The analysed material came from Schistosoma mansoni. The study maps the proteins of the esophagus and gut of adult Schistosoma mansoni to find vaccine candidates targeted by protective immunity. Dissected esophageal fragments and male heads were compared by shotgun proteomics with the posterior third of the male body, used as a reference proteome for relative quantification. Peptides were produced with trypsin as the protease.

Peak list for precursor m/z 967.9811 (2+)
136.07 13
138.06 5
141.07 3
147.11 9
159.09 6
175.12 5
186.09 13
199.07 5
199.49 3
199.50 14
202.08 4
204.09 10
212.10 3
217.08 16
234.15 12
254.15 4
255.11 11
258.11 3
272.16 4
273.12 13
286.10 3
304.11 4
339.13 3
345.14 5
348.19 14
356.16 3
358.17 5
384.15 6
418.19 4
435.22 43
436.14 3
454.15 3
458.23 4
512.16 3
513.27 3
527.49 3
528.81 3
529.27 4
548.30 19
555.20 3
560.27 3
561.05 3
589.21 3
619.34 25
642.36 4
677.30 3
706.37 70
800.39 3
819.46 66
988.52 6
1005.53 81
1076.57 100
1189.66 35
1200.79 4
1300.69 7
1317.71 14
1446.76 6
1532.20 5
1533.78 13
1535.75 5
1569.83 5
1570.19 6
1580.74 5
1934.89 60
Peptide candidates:
1. ANSESEQLAWLSALSNSK, probability 99%
PTMs: none; Formula: C82H131N23O31; Monoisotopic mass: 1933.9381 Da; Matched intensity: 75%; Backbone bonds with an ion: 16 of 17; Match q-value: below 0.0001; Residues the ladder does not order: A1-N2
Peaks accounted for:
* 147.11 = y1+
* 234.15 = y2+
* 348.19 = y3+
* 435.22 = y4+
* 548.30 = y5+
* 619.34 = y6+
* 706.37 = y7+
* 819.46 = y8+
* 1005.53 = y9+
* 1076.57 = y10+
* 1189.66 = y11+
* 1317.71 = y12+
* 1446.76 = y13+
* 1533.78 = y14+
* 186.09 = b2+
* 273.12 = b3+
* 418.19 = y4-NH3+
* 988.52 = y9-NH3+
* 1300.69 = y12-NH3+
* 255.11 = b3-H2O+
* 384.15 = b4-H2O+
* 199.07 = internal SE-H2O
* 202.08 = internal NS
* 217.08 = internal SE
* 254.15 = internal LSA-H2O
* 258.11 = internal EQ
* 272.16 = internal LSA
* 286.10 = internal SES-H2O
* 304.11 = internal SES
* 345.14 = internal SEQ
* 159.09 = imm W